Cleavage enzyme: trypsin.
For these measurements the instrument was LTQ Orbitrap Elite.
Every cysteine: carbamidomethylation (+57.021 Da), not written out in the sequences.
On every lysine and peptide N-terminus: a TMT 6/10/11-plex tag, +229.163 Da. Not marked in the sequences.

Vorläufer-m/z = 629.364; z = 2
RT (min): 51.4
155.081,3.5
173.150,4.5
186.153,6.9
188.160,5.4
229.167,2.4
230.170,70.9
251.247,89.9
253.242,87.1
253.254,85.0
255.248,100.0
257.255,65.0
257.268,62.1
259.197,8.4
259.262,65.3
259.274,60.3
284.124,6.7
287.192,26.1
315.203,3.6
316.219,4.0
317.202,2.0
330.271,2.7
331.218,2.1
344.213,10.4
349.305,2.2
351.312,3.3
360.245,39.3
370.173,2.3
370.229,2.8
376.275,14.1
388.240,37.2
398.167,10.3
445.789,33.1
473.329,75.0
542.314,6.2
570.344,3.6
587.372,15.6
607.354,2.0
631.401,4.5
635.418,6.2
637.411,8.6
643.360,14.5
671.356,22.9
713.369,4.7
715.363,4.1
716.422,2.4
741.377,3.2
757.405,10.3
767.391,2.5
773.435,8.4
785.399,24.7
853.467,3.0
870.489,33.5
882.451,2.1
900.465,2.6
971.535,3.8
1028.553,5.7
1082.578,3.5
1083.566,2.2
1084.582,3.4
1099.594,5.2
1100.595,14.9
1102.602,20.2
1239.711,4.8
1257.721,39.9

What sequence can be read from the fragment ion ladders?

For precursor m/z 629.364 and charge 2+: neutral mass 1256.713 Da.

Reading from the C-terminal end, the y series starts at water plus a proton (19.018):
y1 376.275: +357.257 = K(+229.16)
y2 473.329: +97.054 = P
y3 587.372: +114.043 = N
y? 773.435: +186.063 = possibly W, or A + D, or E + G (order not shown)
y? 870.489: +97.054 = P
y? 971.535: +101.046 = T
Between the last y ion and the whole peptide (MH+): 286.19 = G with the terminal +229.16

b ladder, read from the N-terminal end, beginning with a proton (1.007):
b1 287.192: +286.185 = G with the terminal +229.16
b2 388.240: +101.048 = T
b4 542.314: +154.074 = possibly G + P (order not shown)
b5 671.356: +129.042 = E
b6 785.399: +114.043 = N
b7 882.451: +97.052 = P
Step from the last b ion to MH+ less water: 357.26 = K(+229.16)

Across the two ladders, b 542.314 to the complement of y 773.435: 57.02 = G

The spectrum is assigned to GTPGENPK, calculated mass 1256.713 Da.

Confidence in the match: firm, 99%
Ions assigned:
230.170  tag ion
259.197  a1+
284.124  int(PGE)
287.192  b1+
360.245  a2+
370.229  b2-H2O+
376.275  y1+
388.240  b2+
398.167  int(PGEN)
473.329  y2+
542.314  b4+
570.344  y3-NH3+
587.372  y3+
643.360  a5+
671.356  b5+
757.405  a6+
767.391  b6-H2O+
773.435  y5+
785.399  b6+
853.467  y6-NH3+
870.489  y6+
882.451  b7+
971.535  y7+
1257.721  precursor+